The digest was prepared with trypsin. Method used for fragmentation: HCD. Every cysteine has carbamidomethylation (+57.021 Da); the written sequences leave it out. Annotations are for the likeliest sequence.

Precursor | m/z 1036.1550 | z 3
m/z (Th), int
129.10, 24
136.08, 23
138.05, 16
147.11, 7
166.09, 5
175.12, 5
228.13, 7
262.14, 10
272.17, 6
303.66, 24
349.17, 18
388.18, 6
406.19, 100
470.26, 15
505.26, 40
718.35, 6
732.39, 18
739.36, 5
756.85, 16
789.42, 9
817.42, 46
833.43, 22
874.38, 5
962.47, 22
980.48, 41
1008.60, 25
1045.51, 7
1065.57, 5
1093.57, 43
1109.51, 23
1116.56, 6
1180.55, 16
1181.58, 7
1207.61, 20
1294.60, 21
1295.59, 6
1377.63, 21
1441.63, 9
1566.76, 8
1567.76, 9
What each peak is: 147.11 [y1 +K], 262.14 [y2 +D], 349.17 [y3 +S], 406.19 [y4 +G], 505.26 [y5 +V], 732.39 [y7 +NL], 833.43 [y8 +T], 962.47 [y9 +E], 1109.51 [y10 +M(ox)], 1180.55 [y11 +A], 1294.60 [y12 +N], 1441.63 [y13 +M(ox)], 718.35 [b6], 817.42 [b7 +V], 980.48 [b8 +Y], 1093.57 [b9 +I], 1207.61 [b10 +N], 1566.76 [b15], 129.10 [y1-H2O], 166.09 [y3-H2O(2+)], 388.18 [y4-H2O], 1045.51 [y10-CH4SO], 1116.56 [y11-CH4SO], 1377.63 [y13-CH4SO], 739.36 [b14-H2O(2+)], 789.42 [a7], 1065.57 [a9], 228.13 [int IN], 136.08 [immonium Y], 1567.76 [b15 13C]
Hits: {"EEGRVFVYINSGSGAVM(ox)NAM(ox)ETNLVGSDK": 0.99}
Modified residues: oxidation on M17 and oxidation on M20 | Elemental formula: C130H208N36O48S2 | Monoisotopic mass: 3105.4383 Da | Error: +1.6 ppm | Matched intensity: 83% | Bonds covered: 18 of 28 | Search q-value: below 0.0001 | Protein match: Integrin alpha-4 (ITGA4, P13612) | Residues: 335-363